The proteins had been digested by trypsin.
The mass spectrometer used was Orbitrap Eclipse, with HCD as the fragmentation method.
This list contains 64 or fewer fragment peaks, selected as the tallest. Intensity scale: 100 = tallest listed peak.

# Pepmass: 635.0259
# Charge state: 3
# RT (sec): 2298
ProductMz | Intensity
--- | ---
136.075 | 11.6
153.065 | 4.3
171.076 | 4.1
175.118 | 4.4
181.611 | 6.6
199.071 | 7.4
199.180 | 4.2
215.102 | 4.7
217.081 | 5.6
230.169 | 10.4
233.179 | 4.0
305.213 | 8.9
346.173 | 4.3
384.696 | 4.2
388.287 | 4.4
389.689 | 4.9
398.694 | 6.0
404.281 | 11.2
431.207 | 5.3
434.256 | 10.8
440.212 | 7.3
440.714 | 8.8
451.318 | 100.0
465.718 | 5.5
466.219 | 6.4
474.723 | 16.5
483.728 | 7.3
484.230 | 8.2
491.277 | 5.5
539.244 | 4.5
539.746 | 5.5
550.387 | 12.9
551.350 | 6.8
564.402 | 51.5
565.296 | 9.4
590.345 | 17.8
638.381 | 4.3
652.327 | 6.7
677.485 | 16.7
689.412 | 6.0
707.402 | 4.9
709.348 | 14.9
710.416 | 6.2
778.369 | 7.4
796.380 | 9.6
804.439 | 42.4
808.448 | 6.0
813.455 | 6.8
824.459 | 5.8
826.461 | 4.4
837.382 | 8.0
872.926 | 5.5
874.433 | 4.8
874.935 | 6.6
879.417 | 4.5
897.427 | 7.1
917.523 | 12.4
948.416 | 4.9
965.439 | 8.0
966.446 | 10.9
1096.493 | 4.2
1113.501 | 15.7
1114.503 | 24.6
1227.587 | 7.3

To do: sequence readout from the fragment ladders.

Converting the precursor at m/z 635.0259 (3+) to neutral mass gives 1902.056 Da.

y series read C-terminus first; origin at water plus a proton (19.018):
y1 451.318: +432.300 = K(+304.21)
y2 564.402: +113.084 = L/I
y3 677.485: +113.083 = L/I
From the last y ion to the intact peptide (MH+): 1225.58 = a gap, left open

b series, read from the N-terminus, beginning at a proton (1.007):
b1 434.256: +433.249 = E with the terminal +304.21
b2 565.296: +131.040 = M
b3 652.327: +87.031 = S
b4 709.348: +57.021 = G
b5 796.380: +87.032 = S
b6 897.427: +101.047 = T
b8 1113.501: +216.074 = possibly D + T, or E + S (order not shown)

The complement of y 677.485 lies 113.08 from b 1113.501: L/I

Together the steps give [TMTpro]-EMSGST[216.074]LLLK[TMTpro], with each open stretch written as its mass. L = Leu or Ile.

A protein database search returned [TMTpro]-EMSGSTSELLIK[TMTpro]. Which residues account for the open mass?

Gap 216.074 -> SE (216.075)
Whole peptide: calculated 1902.063 Da, measured 1902.056.

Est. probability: 0.99
Matched peaks: 451.32 [y1]; 564.40 [y2]; 677.49 [y3]; 1113.50 [b8]; 709.35 [b4]; 966.45 [b7-H2O]; 434.26 [b1]; 796.38 [b5]; 565.30 [b2]; 305.21 [whole tag]; 778.37 [b5-H2O]; 897.43 [b6]; 652.33 [b3]; 879.42 [b6-H2O]